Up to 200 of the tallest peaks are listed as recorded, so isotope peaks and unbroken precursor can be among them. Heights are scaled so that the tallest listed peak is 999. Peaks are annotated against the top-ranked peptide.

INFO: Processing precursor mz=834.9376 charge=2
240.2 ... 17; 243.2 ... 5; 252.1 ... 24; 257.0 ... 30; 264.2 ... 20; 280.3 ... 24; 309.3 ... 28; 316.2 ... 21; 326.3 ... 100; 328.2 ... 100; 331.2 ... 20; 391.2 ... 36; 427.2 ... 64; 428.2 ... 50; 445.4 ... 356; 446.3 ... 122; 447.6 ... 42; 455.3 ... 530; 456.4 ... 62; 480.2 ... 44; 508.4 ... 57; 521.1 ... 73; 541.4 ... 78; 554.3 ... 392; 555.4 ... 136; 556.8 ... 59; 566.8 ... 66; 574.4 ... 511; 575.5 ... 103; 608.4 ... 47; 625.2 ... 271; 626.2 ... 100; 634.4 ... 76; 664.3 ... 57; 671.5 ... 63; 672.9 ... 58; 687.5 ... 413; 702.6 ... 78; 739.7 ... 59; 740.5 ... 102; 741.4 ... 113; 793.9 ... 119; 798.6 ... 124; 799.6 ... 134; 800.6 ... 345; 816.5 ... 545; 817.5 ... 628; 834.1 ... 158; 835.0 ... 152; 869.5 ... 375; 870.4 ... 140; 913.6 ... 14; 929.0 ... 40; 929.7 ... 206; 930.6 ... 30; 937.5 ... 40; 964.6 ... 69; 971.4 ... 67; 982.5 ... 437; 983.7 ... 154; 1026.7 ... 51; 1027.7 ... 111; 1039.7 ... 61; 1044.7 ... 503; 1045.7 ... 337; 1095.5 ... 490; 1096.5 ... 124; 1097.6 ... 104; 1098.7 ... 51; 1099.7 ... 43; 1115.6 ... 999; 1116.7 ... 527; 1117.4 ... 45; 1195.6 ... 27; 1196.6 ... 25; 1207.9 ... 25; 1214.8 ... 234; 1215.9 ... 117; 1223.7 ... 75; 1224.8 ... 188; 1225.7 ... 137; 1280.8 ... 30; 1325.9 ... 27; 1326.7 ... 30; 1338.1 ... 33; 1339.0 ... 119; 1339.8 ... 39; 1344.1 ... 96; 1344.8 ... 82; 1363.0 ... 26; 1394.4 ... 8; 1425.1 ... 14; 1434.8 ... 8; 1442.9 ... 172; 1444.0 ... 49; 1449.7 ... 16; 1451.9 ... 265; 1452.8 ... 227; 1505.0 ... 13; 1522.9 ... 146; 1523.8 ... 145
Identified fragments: y3 (331.2) | y4 (445.4) | y5 (574.4) | y6 (687.5) | y7 (800.6) | y8 (929.7) | y9 (1044.7) | y10 (1115.6) | y11 (1214.8) | y13 (1442.9) | b3 (326.3) | b4 (455.3) | b5 (554.3) | b6 (625.2) | b7 (740.5) | b8 (869.5) | b9 (982.5) | b10 (1095.5) | b11 (1224.8) | b12 (1339.0) | b13 (1451.9) | b14 (1522.9) | y9-H2O (1026.7) | y9-NH3 (1027.7) | y12-H2O (1325.9) | y12-NH3 (1326.7) | b9-H2O (964.6) | b13-NH3 (1434.8) | b14-H2O (1505.0) | y4 13C (446.3) | b4 13C (456.4) | b5 13C (555.4) | y5 13C (575.5) | b6 13C (626.2) | b8 13C (870.4) | y8 13C (930.6) | b9 13C (983.7) | y9 13C (1045.7) | b10 13C (1096.5) | y10 13C (1116.7) | y11 13C (1215.9) | b11 13C (1225.7) | y13 13C (1444.0) | b13 13C (1452.8) | b14 13C (1523.8)
Peptide candidates:
1. [+26.0157]-AEVEVADELLENLAK | good
Modified residues: an acetaldehyde adduct on the N-terminus
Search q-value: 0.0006
Protein's organism: Homo sapiens
Precursor neutral mass: 1667.861 Da
Residues whose order the peaks leave open: A1-E2

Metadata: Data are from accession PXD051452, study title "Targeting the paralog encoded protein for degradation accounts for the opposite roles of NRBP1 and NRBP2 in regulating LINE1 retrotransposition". Sampled organism(s): Homo sapiens. Sample details: strain: MCF-7; material: cells; extract: immunoprecipitate, in-gel trypsin digest. Digest: trypsin. The fragment scans are low resolution (about ±0.5 m/z).